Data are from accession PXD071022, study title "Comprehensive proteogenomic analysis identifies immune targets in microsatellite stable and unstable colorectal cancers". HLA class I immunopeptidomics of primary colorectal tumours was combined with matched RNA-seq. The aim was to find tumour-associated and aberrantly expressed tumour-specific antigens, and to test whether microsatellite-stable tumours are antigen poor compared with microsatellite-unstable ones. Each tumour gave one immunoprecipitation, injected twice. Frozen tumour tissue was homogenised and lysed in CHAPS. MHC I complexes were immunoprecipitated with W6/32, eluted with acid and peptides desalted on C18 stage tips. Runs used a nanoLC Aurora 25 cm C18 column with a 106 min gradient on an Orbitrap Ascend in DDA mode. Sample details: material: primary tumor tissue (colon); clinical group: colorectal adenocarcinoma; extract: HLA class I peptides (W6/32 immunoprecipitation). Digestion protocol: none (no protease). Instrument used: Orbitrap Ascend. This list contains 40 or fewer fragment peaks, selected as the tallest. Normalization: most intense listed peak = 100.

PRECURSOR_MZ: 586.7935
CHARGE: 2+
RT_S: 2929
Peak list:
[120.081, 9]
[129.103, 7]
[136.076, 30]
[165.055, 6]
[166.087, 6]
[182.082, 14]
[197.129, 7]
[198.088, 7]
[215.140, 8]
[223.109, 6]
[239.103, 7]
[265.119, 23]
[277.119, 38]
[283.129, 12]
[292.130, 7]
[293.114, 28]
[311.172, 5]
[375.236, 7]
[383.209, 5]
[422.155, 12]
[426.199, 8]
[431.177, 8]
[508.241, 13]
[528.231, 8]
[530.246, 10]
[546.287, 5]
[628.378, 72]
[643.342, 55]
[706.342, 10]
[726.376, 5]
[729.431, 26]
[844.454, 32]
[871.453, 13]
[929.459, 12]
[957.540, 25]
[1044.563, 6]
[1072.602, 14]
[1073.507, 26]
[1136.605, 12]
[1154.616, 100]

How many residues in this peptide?
Residues: 11.

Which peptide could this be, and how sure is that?
VPWM[+15.9949]PPGKSSA
Confidence in the match: almost certain, 99%

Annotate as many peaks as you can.
197.129 [b2], 383.209 [b3], 530.246 [b4], 546.287 [y6], 643.342 [y7], 706.342 [b6-H2O], 726.376 [y8-CH4SO], 1073.507 [y10]
Looks chimeric with: QSIDTPGVISR [z=2] - 375.236 [y3], 628.378 [y6], 729.431 [y7], 844.454 [y8], 957.540 [y9], 1044.563 [y10]